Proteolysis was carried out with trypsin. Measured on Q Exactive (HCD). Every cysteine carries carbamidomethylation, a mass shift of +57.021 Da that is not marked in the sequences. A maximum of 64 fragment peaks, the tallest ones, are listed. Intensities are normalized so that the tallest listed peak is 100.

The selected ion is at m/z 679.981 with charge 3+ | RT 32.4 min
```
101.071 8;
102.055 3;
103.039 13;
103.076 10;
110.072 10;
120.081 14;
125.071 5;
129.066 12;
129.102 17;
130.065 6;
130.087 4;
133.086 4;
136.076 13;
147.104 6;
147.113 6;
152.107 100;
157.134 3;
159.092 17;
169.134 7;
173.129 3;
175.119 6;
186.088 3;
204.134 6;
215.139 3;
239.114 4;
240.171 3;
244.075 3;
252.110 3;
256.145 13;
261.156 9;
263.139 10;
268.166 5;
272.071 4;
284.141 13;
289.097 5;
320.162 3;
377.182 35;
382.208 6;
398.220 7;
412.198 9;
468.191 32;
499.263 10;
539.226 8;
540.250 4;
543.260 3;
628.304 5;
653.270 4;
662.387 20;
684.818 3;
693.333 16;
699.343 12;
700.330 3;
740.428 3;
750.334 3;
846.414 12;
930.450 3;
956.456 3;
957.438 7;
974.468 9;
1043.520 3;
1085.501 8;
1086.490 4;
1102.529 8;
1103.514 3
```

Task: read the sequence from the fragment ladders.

The 3+ precursor ion, m/z 679.981, has neutral mass 2036.921 Da.

Take water plus a proton (19.018) as the start and read the y series from the C-terminus:
y1 147.113: +128.095 = K
y2 261.156: +114.043 = N
y3 398.220: +137.064 = H
y4 499.263: +101.043 = T
y5 628.304: +129.041 = E
y6 699.343: +71.039 = A
y7 846.414: +147.071 = F
y8 974.468: +128.054 = Q
y9 1102.529: +128.061 = Q
The last y ion falls 935.40 short of MH+, which corresponds to a gap of unknown composition

b-ion ladder, read starting at the N-terminus, from a single proton (1.007):
b? 272.071: +271.064 = a gap of unknown composition
b? 468.191: +196.120 = a gap that may be P + V (this step gives no order)
b? 539.226: +71.035 = A
b? 653.270: +114.044 = N
b? 750.334: +97.064 = P

Across the two ladders, b 750.334 to the complement of y 1102.529: 186.07 = W

Putting the steps together: [271.064 Da][196.120 Da]ANPWQQFAETHNK. This is not a full sequence.

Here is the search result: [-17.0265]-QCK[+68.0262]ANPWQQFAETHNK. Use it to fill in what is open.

Gap 271.064 -> [-17.0265]-QC[+57.0215] (271.063)
Gap 196.120 -> K[+68.0262] (196.121)
Calculated mass 2036.916 Da; observed 2036.921 Da.

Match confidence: 99%
Fragment annotation: 147.11 y1; 261.16 y2; 398.22 y3; 499.26 y4; 628.30 y5; 699.34 y6; 846.41 y7; 974.47 y8; 1102.53 y9; 693.33 y11(2+); 272.07 b2; 468.19 b3; 539.23 b4; 653.27 b5; 750.33 b6; 129.10 y1-H2O; 130.09 y1-NH3; 956.46 y8-H2O; 957.44 y8-NH3; 1085.50 y9-NH3; 543.26 y9-NH3(2+); 684.82 y11-NH3(2+); 244.08 a2; 382.21 K[+68.0262]AN internal; 412.20 PWQ internal; 101.07 imm(Q); 102.06 imm(E); 110.07 imm(H); 120.08 imm(F); 159.09 imm(W)